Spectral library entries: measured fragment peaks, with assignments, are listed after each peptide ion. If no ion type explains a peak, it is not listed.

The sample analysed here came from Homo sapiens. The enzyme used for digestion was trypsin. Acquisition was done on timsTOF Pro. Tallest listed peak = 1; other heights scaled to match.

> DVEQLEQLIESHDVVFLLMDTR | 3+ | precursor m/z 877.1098
371.191,0.083 "int EQL"
374.162,0.142 "y3-NH3"
472.205,0.186 "b4"
585.282,0.238 "b5"
635.329,0.236 "y5"
708.342,0.081 "y12-NH3²⁺"
714.330,0.283 "b6"
716.867,0.272 "y12²⁺"
748.411,0.089 "y6"
781.393,0.195 "y13²⁺"
818.401,0.148 "b14²⁺"
871.117,0.178 "prec-H2O³⁺"
894.471,0.193 "y15²⁺"
895.474,0.434 "y7"
932.473,0.088 "b16-H2O²⁺"
955.476,0.118 "b8"
1014.516,0.088 "y17-NH3²⁺"
1023.019,0.147 "y17²⁺"
1093.604,0.083 "y9"
2158.110,0.487 "y18"
2269.150,0.183 "y19-NH3"
2286.174,0.756 "y19"
2415.224,1.000 "y20"
Estimated confidence: 0.99